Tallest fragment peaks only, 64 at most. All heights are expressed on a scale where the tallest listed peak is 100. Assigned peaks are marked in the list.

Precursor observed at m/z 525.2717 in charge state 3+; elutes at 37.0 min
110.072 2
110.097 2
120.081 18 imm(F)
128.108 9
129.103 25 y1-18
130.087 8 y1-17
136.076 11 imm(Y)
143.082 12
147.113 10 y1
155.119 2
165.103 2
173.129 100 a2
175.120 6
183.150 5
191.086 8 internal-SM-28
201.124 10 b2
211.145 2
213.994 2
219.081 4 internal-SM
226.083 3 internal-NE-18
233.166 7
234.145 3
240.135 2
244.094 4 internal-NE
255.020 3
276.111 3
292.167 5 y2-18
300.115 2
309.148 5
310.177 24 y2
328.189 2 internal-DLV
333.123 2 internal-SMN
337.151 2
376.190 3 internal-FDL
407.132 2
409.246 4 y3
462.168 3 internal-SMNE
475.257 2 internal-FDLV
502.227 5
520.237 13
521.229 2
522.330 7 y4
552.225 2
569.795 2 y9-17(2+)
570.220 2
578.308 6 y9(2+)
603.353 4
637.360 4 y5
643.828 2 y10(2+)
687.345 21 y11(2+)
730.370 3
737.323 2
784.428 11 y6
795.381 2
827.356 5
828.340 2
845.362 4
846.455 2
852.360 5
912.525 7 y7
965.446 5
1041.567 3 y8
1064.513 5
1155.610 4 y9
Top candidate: TVSMNEKFDLVYK
Estimated confidence: 0.99
Chemical formula: C71H112N16O22S; Calculated mass: 1572.7858 Da; Species: Homo sapiens; Observed mass: 1572.793 Da; Stretches of unproven order: T1-V2

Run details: The sample was taken from Homo sapiens. Fragmentation type: HCD.